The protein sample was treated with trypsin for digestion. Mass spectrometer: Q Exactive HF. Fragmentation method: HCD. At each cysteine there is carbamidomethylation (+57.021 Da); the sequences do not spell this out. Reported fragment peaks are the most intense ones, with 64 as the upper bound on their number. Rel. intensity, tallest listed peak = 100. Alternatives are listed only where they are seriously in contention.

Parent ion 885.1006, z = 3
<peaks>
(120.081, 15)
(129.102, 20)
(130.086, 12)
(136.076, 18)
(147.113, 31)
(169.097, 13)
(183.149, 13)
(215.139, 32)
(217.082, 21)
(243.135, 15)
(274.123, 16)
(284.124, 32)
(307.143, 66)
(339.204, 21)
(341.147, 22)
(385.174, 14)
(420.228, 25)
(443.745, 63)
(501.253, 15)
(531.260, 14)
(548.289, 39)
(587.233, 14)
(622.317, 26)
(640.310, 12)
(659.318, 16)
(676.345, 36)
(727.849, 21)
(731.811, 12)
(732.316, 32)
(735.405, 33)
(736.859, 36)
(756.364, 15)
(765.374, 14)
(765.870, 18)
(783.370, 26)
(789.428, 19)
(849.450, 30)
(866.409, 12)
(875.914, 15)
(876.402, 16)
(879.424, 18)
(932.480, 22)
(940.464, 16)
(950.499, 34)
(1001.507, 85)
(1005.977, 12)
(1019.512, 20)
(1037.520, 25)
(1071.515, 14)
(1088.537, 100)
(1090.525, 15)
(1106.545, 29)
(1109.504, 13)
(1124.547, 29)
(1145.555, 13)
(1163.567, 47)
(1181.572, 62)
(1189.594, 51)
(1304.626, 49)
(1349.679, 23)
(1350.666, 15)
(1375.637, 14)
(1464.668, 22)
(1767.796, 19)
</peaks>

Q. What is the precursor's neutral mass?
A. The calculation (m/z − 1.00728) × 3 returns 2652.280 Da.

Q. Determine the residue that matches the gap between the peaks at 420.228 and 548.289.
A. With a residue mass of 128.059, glutamine (Q) matches the gap of 128.061.

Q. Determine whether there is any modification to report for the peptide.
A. No modification to report.

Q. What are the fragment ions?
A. y9+ 1088.537, y8+ 1001.507, y2+ 307.143, y7++ 443.745, b11+ 1181.572, y10+ 1189.594, y11+ 1304.626, b11-H2O+ 1163.567, y4+ 548.289, y5+ 676.345, y13++ 736.859, b8+ 950.499, b6+ 735.405, internal PAD 284.124, a2+ 215.139, y1+ 147.113, b7+ 849.450, b10-H2O+ 1106.545, b10+ 1124.547, b15++ 783.370, b5+ 622.317, b9+ 1037.520, y3+ 420.228, b13+ 1349.679, b14+ 1464.668, internal GPAD 341.147, b8-H2O+ 932.480, internal PLQ 339.204, internal DT 217.082, y13-H2O++ 727.849, y1-H2O+ 129.102, b9-H2O+ 1019.512, b17+ 1767.796, y6+ 789.428, y14++ M+1 765.870, p-NH3+++ 879.424, internal IC 274.123, y5-NH3+ 659.318, y14-H2O++ 756.364, y8++ 501.253, b2+ 243.135, y12+ 1375.637, y14++ 765.374, y4-NH3+ 531.260, internal PADT 385.174, y9-NH3+ 1071.515, internal PADTSD 587.233, internal PA 169.097, y1-NH3+ 130.086

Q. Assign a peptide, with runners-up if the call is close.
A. EIIEHLNTSSGPADTSDPLQQICK [near certain, 99%]

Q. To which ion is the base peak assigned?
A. That peak, m/z 1088.537, is y9+: the last 9 residues (SDPLQQICK), charge 1+.

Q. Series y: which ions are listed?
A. y1, y2, y3, y4, y5, y6, y7, y8, y9, y10, y11, y12, y13 and y14.